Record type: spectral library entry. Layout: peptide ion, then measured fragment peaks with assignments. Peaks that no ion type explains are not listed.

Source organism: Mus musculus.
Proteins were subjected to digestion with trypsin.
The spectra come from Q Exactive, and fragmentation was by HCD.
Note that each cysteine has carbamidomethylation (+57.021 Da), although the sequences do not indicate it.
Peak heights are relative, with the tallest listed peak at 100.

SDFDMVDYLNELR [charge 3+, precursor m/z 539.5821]
• 120.081		13 [Imm-F]
• 136.076		52 [Imm-Y]
• 263.103		13 [int DF]
• 288.203		23 [y2]
• 465.160		16 [b4]
• 531.286		100 [y4]
• 596.200		15 [b5]
• 644.369		71 [y5]
• 922.456		16 [y7]
How sure: near certain, 99%

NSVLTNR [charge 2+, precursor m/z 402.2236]
• 60.045		20 [Imm-S]
• 72.082		66 [Imm-V]
• 74.061		70 [Imm-T]
• 86.097		97 [Imm-L/I]
• 87.056		41 [a1]
• 174.088		37 [a2]
• 175.119		48 [y1]
• 184.072		16 [b2-H2O]
• 202.083		36 [b2]
• 272.137		10 [y2-NH3]
• 283.140		20 [b3-H2O]
• 284.125		7 [b3-NH3]
• 289.164		11 [y2]
• 301.151		16 [b3]
• 390.210		48 [y3]
• 503.294		100 [y4]
• 602.364		30 [y5]
• 689.396		6 [y6]
How sure: near certain, 99%